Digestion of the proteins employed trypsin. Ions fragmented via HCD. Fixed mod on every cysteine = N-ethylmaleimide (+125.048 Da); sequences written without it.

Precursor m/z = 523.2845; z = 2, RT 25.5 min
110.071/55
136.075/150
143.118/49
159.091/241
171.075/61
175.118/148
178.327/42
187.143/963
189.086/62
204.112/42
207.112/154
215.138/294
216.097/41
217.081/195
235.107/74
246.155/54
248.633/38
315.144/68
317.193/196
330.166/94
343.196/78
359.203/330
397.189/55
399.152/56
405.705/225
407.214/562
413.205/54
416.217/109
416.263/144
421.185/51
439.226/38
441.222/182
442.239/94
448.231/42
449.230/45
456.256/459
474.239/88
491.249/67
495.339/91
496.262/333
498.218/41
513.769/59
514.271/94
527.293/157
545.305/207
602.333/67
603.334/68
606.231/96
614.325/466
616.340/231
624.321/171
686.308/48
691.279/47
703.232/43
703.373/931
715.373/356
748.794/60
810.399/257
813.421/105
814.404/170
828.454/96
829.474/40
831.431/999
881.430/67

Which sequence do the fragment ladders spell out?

At charge 2+, a precursor m/z of 523.2845 gives a neutral mass of 1044.554 Da.

y ladder from the C-terminus, baseline water + proton = 19.018:
y1 175.118: +156.100 = R
y2 246.155: +71.037 = A
y3 317.193: +71.038 = A
y4 416.263: +99.070 = V
y5 545.305: +129.042 = E
y6 616.340: +71.035 = A
y7 703.373: +87.033 = S
y8 831.431: +128.058 = Q
Gap from the last y ion to MH+: 214.13 = perhaps L/I + T (order unknown)

b series, N-terminal residue first, counted from a proton (1.007):
b2 215.138: +214.131 = perhaps L/I + T (order unknown)
b3 343.196: +128.058 = Q

The steps fix [214.131 Da]QSAEVAAR, where a mass stands for residues that they leave open.

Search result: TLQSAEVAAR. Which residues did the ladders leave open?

TL accounts for the 214.131 gap (calc. 214.132).
Total: 1044.556 Da calculated, 1044.554 Da from the precursor.

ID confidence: very strong
Assigned peaks: y8 831.43; a2 187.14; y7 703.37; y8-18^2+ 407.21; b2 215.14; y6 616.34; y5 545.31; y3 317.19; y8-17 814.40; y5-18 527.29; y1 175.12; y4 416.26; y8^2+ 416.22; y8-18 813.42; b3 343.20; b4-17 413.21; y2 246.16; int QS 216.10